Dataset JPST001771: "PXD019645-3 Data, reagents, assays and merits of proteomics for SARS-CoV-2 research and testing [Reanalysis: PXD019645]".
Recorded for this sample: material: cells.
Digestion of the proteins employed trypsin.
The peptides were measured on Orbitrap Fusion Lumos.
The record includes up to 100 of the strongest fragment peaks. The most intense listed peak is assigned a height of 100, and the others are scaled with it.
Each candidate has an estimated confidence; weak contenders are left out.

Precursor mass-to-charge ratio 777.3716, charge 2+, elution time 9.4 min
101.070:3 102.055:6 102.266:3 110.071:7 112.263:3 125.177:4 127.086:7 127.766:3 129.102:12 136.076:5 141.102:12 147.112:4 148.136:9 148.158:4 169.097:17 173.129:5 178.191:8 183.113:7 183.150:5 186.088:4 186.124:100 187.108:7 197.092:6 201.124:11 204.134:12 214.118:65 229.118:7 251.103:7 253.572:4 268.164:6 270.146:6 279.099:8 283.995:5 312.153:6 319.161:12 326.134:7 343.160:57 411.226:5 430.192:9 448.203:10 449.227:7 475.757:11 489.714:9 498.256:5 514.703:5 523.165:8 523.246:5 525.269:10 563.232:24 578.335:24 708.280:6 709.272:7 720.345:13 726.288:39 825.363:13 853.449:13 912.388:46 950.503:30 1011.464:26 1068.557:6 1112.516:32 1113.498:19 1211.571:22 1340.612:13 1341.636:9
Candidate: NVEVTVSVYDEDGK - almost certain, 99%
Molecular formula: C66H104N16O27
Monoisotopic mass: 1552.7257 Da
Precursor mass error: +1.9 ppm
Backbone bonds with an ion: 13 of 13
Order not shown by the fragments: none
Labelled peaks: 102.055 [imm. E], 129.102 [y1-H2O], 136.076 [imm. Y], 147.112 [y1], 173.129 [internal VT-CO], 183.113 [internal VT-H2O], 186.124 [a2], 187.108 [y2-NH3], 197.092 [b2-NH3], 201.124 [internal VT], 204.134 [y2], 214.118 [b2], 229.118 [internal VE], 251.103 [internal YD-CO], 279.099 [internal YD], 319.161 [y3], 326.134 [b3-NH3], 343.160 [b3], 430.192 [y4-H2O], 448.203 [y4], 523.165 [internal YDED], 525.269 [b5-H2O], 563.232 [y5], 708.280 [y6-H2O], 709.272 [y6-NH3], 720.345 [y13^2], 726.288 [y6], 825.363 [y7], 912.388 [y8], 1011.464 [y9], 1112.516 [y10], 1211.571 [y11], 1340.612 [y12]